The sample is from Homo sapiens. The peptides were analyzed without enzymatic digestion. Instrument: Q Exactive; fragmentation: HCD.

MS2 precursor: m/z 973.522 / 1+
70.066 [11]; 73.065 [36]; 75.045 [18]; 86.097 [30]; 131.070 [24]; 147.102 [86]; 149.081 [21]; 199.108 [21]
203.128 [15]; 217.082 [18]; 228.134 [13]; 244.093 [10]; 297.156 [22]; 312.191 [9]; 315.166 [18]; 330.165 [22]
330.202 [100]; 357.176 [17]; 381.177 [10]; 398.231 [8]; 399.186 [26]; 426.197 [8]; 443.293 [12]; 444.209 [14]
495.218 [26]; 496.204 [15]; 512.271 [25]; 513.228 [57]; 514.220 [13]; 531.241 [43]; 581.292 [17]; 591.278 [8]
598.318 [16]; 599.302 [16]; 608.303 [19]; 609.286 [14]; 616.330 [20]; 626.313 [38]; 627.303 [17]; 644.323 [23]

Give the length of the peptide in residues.
9 residues.

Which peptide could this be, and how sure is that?
SEINSLPTI (0.99)

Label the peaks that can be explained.
70.066  imm. P
86.097  imm. L/I
199.108  int. PT
217.082  b2+
228.134  int. IN
297.156  int. INS-H2O
312.191  y3-H2O+
315.166  int. INS
330.165  b3+
330.202  y3+
357.176  int. EIN
426.197  b4-H2O+
444.209  b4+
513.228  b5-H2O+
514.220  b5-NH3+
531.241  b5+
616.330  a6+
626.313  b6-H2O+
627.303  b6-NH3+
644.323  b6+

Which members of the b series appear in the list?
b2, b3, b4, b5 and b6.

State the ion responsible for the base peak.
m/z 330.202, ion y3+, the last 3 residues (PTI), charge 1+.